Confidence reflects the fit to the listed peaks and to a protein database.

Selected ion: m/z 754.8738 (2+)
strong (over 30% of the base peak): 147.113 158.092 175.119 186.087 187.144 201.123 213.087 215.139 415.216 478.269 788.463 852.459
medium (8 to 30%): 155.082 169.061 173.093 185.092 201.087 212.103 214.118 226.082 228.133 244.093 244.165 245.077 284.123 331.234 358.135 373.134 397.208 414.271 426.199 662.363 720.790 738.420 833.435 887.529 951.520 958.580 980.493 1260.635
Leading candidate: NAGDEAVNFIM[+15.9949]AIK
ID confidence: 99%
PTMs: oxidation on M11 | Molecular formula: C65H105N17O22S | Calculated mass: 1507.7341 Da | Error: -0.7 ppm | Intensity explained: 56% | Organism: Homo sapiens | Residues whose order the peaks leave open: N1-A2, G3-D4, E5-V7, F9-I10, A12-I13
Assigned peaks:
- y_1, 147.113
- y_3, 331.234
- y_4, 478.269
- y_6, 738.420
- y_7, 852.459
- b_2, 186.087
- b_4, 358.135
- y_4-CH4SO, 414.271
- y_7-CH4SO, 788.463
- y_8-CH4SO, 887.529
- b_2-NH3, 169.061
- b_3-NH3, 226.082
- a_2, 158.092
- internal EA-CO, 173.093
- internal EA, 201.087
- internal VN, 214.118
- internal AGD, 244.093
- internal DE, 245.077
- internal AGDE, 373.134

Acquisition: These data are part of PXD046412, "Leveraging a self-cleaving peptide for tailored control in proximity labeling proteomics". The analysed material came from Homo sapiens. Sample conditions: material: cells; extract: streptavidin pull-down of biotinylated proteins. Proteolytic enzyme: trypsin. Spectra from Q Exactive HF. The software merged each recognised isotope cluster into one peak at charge 1.